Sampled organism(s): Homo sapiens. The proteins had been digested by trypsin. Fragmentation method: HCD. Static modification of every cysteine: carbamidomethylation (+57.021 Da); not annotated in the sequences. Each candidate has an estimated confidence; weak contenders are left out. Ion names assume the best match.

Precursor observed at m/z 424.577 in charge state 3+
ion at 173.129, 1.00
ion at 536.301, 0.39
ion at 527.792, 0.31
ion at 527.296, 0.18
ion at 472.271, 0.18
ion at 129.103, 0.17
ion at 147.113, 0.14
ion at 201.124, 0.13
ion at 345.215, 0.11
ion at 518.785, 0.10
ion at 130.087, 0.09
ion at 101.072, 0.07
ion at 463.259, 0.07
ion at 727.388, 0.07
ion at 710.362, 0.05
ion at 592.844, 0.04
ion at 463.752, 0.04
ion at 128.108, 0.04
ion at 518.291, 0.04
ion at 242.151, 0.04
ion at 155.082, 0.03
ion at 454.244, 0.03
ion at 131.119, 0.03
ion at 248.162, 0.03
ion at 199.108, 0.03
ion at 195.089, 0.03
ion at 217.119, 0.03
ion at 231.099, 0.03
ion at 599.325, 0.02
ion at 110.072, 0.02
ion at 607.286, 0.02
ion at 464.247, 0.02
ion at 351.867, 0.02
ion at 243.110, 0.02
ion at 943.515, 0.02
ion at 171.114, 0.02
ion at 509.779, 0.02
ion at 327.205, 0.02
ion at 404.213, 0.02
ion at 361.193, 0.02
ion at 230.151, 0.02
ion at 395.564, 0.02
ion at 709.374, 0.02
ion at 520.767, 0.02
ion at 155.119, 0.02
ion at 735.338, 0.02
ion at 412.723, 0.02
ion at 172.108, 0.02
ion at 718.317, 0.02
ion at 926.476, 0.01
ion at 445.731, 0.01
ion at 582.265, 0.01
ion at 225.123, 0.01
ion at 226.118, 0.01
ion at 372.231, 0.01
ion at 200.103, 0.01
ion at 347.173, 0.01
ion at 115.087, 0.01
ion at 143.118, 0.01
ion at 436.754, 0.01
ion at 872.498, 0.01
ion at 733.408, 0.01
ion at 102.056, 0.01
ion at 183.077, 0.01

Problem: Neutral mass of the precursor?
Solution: The m/z less the proton mass (1.00728), all multiplied by 3, is 1270.709 Da.

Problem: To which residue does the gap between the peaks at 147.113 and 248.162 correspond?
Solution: Measured gap 101.049 versus residue mass 101.048: a match to threonine (T).

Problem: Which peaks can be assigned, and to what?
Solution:
m/z 173.129: a2
m/z 536.301: y9^2
m/z 527.792: y9-NH3^2
m/z 527.296: y9-H2O^2
m/z 472.271: y8^2
m/z 129.103: y1-H2O
m/z 147.113: y1
m/z 201.124: b2
m/z 345.215: y3
m/z 130.087: y1-NH3
m/z 101.072: Q immonium
m/z 592.844: y10^2
m/z 242.151: LQ internal
m/z 248.162: y2
m/z 199.108: PT internal
m/z 171.114: PT-CO internal
m/z 327.205: y3-H2O
m/z 230.151: y2-H2O
m/z 395.564: y10^3
m/z 172.108: QA-CO internal
m/z 372.231: y6^2
m/z 200.103: QA internal
m/z 436.754: y7^2
m/z 872.498: y7
m/z 102.056: E immonium

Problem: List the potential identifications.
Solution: SLQAERNKPTK (prob. 99%)